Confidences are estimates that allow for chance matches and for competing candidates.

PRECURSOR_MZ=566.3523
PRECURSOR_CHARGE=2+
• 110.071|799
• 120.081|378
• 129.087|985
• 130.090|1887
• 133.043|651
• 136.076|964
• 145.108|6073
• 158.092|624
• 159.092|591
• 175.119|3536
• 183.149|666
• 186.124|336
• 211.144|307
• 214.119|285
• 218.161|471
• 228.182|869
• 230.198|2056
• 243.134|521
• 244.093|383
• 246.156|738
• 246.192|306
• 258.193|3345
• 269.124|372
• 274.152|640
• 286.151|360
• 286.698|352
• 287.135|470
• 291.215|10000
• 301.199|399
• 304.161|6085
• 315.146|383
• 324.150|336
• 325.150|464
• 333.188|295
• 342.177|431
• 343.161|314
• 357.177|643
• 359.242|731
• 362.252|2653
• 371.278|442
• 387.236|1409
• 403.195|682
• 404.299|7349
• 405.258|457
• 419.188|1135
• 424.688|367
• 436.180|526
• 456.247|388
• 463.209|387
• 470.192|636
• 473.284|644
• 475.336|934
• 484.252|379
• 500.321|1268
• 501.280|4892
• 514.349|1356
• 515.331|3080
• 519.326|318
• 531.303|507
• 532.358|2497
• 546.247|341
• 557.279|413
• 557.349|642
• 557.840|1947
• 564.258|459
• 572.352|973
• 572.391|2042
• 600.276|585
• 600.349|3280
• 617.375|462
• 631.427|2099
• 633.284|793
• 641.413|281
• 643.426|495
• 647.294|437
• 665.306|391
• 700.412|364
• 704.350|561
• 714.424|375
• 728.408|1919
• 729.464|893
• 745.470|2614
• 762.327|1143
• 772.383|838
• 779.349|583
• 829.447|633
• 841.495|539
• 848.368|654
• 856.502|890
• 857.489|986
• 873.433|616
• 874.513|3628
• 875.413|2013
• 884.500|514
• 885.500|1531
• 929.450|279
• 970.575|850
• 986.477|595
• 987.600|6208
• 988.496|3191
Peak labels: 145.108: whole tag | 186.124: int NV-CO | 214.119: int NV | 230.198: a1 | 244.093: int EN | 258.193: b1 | 291.215: y1 | 325.150: int ENV-H2O | 342.177: int NVQ | 343.161: int ENV | 359.242: a2 | 387.236: b2 | 404.299: y2 | 473.284: a3 | 484.252: b3-NH3 | 501.280: b3 | 514.349: y3-H2O | 515.331: y3-NH3 | 532.358: y3 | 557.349: precursor-H2O 2+ | 557.840: precursor-NH3 2+ | 572.352: a4 | 600.349: b4 | 631.427: y4 | 700.412: a5 | 728.408: b5 | 745.470: y5 | 841.495: b6 | 856.502: y6-H2O | 857.489: y6-NH3 | 874.513: y6
Rank 1: [iTRAQ4plex]-LENVQLK[iTRAQ4plex]
Reliability: secure
Modified residues: an iTRAQ 4-plex tag on the N-terminus and an iTRAQ 4-plex tag on K7 | Molecular formula: C45[13C]6H90N12[15N]2O14 | Monoisotopic mass: 1130.6903 Da | Mass error: -0.2 ppm | Explained intensity: 51% | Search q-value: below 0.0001 | Measured neutral mass: 1130.690 Da

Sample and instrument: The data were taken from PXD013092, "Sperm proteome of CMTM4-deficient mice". The sample under study is from Mus musculus. Experimental condition: material: sperm; itraq mix: Cmtm4 knockout and wild type. Protein cleavage by trypsin. These spectra were measured on Q Exactive.